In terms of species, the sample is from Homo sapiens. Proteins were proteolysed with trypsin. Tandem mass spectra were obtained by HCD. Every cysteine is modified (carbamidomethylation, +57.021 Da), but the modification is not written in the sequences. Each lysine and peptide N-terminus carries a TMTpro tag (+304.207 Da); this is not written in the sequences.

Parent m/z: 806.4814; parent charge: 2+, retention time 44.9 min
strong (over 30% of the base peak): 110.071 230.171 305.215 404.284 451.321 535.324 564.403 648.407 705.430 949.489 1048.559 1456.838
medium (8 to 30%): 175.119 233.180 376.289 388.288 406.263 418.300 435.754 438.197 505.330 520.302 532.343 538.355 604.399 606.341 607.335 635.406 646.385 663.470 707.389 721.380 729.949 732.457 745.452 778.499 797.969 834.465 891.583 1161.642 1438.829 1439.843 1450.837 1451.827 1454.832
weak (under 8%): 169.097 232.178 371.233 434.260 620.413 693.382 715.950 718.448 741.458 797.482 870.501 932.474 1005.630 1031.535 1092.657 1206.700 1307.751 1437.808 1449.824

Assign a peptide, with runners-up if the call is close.
- TNSNLDVLK, 0.99

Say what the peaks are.
305.215 -> whole tag | 406.263 -> b1 | 451.321 -> y1 | 520.302 -> b2 | 564.403 -> y2 | 607.335 -> b3 | 663.470 -> y3 | 693.382 -> a4 | 721.380 -> b4 | 778.499 -> y4 | 797.482 -> p-H2O++ | 797.969 -> p-NH3++ | 834.465 -> b5 | 891.583 -> y5 | 949.489 -> b6 | 1005.630 -> y6 | 1031.535 -> b7-NH3 | 1048.559 -> b7 | 1092.657 -> y7 | 1161.642 -> b8 | 1206.700 -> y8

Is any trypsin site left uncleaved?
None were missed.

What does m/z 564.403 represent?
The peak at m/z 564.403 comes from y2, that is, the last 2 residues (LK), charge 1+.

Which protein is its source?
Spindle and centriole-associated protein 1 (SPICE1, Q8N0Z3), residues 327 to 335.